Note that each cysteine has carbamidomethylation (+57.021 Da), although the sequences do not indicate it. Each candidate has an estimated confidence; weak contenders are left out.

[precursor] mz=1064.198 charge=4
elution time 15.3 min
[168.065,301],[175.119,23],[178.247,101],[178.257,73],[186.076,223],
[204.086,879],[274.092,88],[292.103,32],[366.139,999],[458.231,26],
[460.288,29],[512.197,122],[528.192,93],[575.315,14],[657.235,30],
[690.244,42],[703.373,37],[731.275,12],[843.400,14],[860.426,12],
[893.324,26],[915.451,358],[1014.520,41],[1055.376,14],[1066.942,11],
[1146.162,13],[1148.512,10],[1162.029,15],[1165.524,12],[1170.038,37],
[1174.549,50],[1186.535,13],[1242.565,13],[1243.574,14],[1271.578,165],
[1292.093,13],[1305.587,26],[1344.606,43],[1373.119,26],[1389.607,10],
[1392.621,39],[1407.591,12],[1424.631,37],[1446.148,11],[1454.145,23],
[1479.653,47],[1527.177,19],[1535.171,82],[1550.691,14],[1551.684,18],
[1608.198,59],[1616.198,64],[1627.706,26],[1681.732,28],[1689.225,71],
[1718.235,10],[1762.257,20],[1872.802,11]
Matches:
- GLTFQQNASSMCVPDQDTAIR with an N-glycan of about 1915 Da, composition not settled (0.90)
Measured neutral mass: 4252.763 Da
Ions assigned:
mz,ion
168.065,HexNAc-2H2O oxonium
175.119,y1
186.076,HexNAc-H2O oxonium
204.086,HexNAc oxonium
366.139,HexHexNAc oxonium
458.231,y8++
460.288,y4
512.197,HexHexNAcFuc oxonium
528.192,Hex2HexNAc oxonium
575.315,y5
703.373,y6
843.400,b8-NH3
860.426,b8
915.451,y8
1014.520,y9
1148.512,b11-NH3
1165.524,b11
1170.038,Y0++
1174.549,y10
1271.578,Y1++
1305.587,y11
1344.606,Y1+Fuc++
1373.119,Y2++
1392.621,y12
1407.591,b13-NH3
1424.631,b13
1446.148,Y2+Fuc++
1454.145,Y3++
1479.653,y13
1535.171,Y4++
1550.691,y14
1551.684,y14 M+1
1616.198,Y5++

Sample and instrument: Sample from Homo sapiens. Experimental condition: material: blood plasma IgG; clinical group: healthy control. Proteins were digested with trypsin. The measurements used Orbitrap Fusion Lumos as the mass spectrometer and HCD for fragmentation.